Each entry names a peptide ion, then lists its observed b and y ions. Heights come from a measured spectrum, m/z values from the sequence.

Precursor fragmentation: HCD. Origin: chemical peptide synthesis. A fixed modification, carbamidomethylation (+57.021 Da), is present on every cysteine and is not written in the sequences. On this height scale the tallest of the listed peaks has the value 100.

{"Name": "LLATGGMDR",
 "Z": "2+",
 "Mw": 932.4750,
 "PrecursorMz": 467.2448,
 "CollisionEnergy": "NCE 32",
 "masses": [175.119, 227.175, 290.146, 298.213, 318.642, 399.260, 410.703, 421.186, 478.208, 535.229, 636.277, 707.314, 820.398],
 "heights": [13, 32, 1, 4, 2, 1, 2, 1, 5, 24, 32, 100, 13],
 "label": ["y1", "b2", "y2", "b3", "y6++", "b4", "y8++", "y3", "y4", "y5", "y6", "y7", "y8"]}

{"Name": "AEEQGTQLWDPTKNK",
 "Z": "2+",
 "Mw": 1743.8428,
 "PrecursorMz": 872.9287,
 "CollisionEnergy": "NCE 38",
 "masses": [147.113, 201.087, 261.156, 330.130, 389.251, 458.188, 490.298, 515.210, 587.351, 616.257, 702.378, 744.316, 837.410, 857.400, 888.457, 1001.541, 1129.600, 1230.648, 1287.669],
 "heights": [5, 46, 29, 13, 17, 3, 8, 3, 100, 2, 17, 1, 2, 1, 14, 10, 4, 4, 10],
 "label": ["y1", "b2", "y2", "b3", "y3", "b4", "y4", "b5", "y5", "b6", "y6", "b7", "y14++", "b8", "y7", "y8", "y9", "y10", "y11"]}

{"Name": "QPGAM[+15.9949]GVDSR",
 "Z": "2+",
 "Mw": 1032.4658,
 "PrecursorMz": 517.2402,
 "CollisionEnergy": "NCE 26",
 "masses": [175.119, 262.151, 340.655, 376.174, 377.178, 404.685, 453.211, 476.246, 533.268, 680.303, 808.362],
 "heights": [6, 74, 25, 7, 32, 24, 22, 49, 100, 43, 29],
 "label": ["y1", "y2", "y6++", "y7++", "y3", "y8++", "y9++", "y4", "y5", "y6", "y8"]}

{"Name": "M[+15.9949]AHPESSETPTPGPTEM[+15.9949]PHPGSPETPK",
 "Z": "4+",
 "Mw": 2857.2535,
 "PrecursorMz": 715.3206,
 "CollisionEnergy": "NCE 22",
 "masses": [443.174, 493.698, 507.573, 542.224, 558.931, 592.748, 624.965, 658.647, 661.806, 669.785, 760.856, 789.367, 837.893, 885.341, 888.417, 936.943, 986.388, 1184.489],
 "heights": [1, 9, 2, 3, 89, 24, 40, 4, 1, 1, 14, 12, 100, 7, 7, 17, 35, 17],
 "label": ["b8++", "b9++", "y14+++", "b10++", "y16+++", "b11++", "y18+++", "y19+++", "y12++", "b13++", "y14++", "y15++", "y16++", "b8", "y17++", "y18++", "b9", "b11"]}

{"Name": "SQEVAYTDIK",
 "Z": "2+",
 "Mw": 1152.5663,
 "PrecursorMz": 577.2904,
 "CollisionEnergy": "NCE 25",
 "masses": [147.113, 216.098, 260.197, 320.171, 345.140, 355.690, 375.224, 405.224, 444.209, 469.745, 476.271, 515.246, 533.774, 639.335, 678.309, 710.372, 779.357, 809.440, 894.384, 938.483, 1007.468, 1066.542],
 "heights": [5, 91, 13, 1, 46, 1, 4, 1, 14, 1, 11, 6, 3, 25, 2, 66, 1, 50, 1, 100, 1, 1],
 "label": ["y1", "b2", "y2", "y5++", "b3", "y6++", "y3", "y7++", "b4", "y8++", "y4", "b5", "y9++", "y5", "b6", "y6", "b7", "y7", "b8", "y8", "b9", "y9"]}